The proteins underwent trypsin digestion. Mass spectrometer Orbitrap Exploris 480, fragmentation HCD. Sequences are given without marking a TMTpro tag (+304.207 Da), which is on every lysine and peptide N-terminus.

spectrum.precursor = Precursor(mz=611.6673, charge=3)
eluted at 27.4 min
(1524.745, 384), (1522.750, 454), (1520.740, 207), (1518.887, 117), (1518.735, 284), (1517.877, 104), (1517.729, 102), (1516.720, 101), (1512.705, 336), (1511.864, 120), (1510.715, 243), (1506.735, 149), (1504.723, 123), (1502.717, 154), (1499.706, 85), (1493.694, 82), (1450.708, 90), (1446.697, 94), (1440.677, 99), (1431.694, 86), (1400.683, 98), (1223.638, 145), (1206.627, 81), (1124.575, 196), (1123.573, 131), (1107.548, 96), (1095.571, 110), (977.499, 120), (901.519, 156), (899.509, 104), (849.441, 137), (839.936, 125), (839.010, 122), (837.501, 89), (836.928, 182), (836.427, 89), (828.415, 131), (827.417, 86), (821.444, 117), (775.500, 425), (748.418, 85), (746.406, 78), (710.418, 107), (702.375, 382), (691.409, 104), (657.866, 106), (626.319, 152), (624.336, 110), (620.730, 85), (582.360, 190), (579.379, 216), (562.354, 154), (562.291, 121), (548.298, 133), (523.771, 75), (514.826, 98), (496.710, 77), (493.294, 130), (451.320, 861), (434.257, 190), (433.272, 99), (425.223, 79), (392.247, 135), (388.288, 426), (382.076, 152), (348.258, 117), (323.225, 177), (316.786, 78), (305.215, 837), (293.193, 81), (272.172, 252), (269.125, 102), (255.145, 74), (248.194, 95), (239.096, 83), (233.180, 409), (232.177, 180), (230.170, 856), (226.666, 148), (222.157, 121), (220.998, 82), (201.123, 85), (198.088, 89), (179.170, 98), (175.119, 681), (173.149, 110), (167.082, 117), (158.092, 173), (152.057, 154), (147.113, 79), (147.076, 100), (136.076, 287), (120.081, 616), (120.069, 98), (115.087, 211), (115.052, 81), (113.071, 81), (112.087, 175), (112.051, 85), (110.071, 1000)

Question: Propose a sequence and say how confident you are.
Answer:
  EREFQEQMK (0.90)

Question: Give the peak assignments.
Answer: imm R-NH3 (112.087), imm F (120.081), intact tag (305.215), b4-NH3^2 (425.223), b1 (434.257), y1 (451.320), b6^2 (562.291), y2 (582.360), b7^2 (626.319), a3 (691.409), b3-NH3 (702.375), y3 (710.418), y4-H2O (821.444), b4-NH3 (849.441), b5-NH3 (977.499), a6 (1095.571), b6 (1123.573)